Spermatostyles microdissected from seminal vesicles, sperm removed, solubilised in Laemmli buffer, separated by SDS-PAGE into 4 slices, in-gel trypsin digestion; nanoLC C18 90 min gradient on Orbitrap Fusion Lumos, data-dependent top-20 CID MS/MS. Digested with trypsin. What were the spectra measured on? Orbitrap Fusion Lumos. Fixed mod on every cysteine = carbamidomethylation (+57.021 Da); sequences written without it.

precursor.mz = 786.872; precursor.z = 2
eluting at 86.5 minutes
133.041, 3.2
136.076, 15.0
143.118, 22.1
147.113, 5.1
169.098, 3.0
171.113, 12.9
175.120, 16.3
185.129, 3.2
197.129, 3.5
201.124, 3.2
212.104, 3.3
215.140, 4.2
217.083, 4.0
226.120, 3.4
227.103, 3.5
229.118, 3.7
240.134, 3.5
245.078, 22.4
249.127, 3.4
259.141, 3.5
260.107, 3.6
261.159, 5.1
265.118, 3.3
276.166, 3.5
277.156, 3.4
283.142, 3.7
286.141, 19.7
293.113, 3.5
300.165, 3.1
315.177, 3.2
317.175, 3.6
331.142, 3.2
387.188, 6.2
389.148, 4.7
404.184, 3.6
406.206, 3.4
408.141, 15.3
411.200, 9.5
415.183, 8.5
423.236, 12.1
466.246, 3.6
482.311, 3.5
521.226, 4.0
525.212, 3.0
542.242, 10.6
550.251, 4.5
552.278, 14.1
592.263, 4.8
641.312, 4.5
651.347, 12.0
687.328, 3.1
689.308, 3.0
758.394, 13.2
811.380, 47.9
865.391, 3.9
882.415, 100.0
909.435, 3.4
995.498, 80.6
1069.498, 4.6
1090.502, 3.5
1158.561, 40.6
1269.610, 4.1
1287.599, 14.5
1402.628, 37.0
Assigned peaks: 175.120 is y1, 276.166 is y2, 423.236 is y3, 552.278 is y4, 651.347 is y5, 811.380 is y6, 882.415 is y7, 995.498 is y8, 1158.561 is y9, 1287.599 is y10, 1402.628 is y11, 171.113 is b2, 286.141 is b3, 415.183 is b4, 259.141 is y2-NH3, 406.206 is y3-NH3, 865.391 is y7-NH3, 1269.610 is y10-H2O, 143.118 is a2, 387.188 is a4, 185.129 is LA internal, 201.124 is VE-CO internal, 217.083 is DE-CO internal, 229.118 is VE internal, 245.078 is DE internal, 260.107 is CV internal, 265.118 is EY-CO internal, 277.156 is YL internal, 293.113 is EY internal, 331.142 is ACV internal, 389.148 is CVE internal, 408.141 is DEY internal, 521.226 is DEYL internal, 136.076 is Imm-Y
Sequence: AVDEYLACVEFTR
How sure: 99%
Molecular formula: C69H105N17O23S; Monoisotopic mass: 1571.7290 Da; Bond coverage: 11 of 12; Order not shown by the fragments: A1-V2